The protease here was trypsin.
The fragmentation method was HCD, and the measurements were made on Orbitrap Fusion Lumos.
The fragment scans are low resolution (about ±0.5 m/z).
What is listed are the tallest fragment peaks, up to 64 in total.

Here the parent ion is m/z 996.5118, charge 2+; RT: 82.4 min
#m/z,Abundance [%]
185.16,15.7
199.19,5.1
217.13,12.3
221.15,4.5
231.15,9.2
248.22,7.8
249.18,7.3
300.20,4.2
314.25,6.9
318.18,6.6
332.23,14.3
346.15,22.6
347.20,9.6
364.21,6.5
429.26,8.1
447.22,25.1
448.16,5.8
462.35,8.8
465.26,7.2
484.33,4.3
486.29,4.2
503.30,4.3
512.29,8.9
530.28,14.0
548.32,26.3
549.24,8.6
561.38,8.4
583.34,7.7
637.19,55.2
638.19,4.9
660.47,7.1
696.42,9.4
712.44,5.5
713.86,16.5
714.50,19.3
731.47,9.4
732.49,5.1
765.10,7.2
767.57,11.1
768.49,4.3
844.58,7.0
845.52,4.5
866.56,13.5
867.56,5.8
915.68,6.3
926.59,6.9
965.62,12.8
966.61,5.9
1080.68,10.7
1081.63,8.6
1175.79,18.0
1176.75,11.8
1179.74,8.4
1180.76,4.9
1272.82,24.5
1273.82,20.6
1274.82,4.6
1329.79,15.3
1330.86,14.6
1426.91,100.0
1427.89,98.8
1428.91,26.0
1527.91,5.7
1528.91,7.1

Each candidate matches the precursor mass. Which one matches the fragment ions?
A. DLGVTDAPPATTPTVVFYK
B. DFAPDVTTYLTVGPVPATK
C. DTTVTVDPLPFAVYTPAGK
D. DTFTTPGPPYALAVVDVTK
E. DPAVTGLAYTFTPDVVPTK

DTFTTPGPPYALAVVDVTK (D). The counts of b and y ions that match are 4 for A, 2 for B, 3 for C, 18 for D and 2 for E.

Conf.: 90%
What each peak is:
248.22  y2
462.35  y4
561.38  y5
660.47  y6
731.47  y7
844.58  y8
915.68  y9
1175.79  y11
1272.82  y12
637.19  y12^2
1329.79  y13
1426.91  y14
713.86  y14^2
1527.91  y15
217.13  b2
364.21  b3
465.26  b4
231.15  y2-NH3
199.19  b2-H2O
346.15  b3-H2O
447.22  b4-H2O
548.32  b5-H2O
448.16  b4-H2O 13C
549.24  b5-H2O 13C
732.49  y7 13C
845.52  y8 13C
1176.75  y11 13C
1273.82  y12 13C
1330.86  y13 13C
1427.89  y14 13C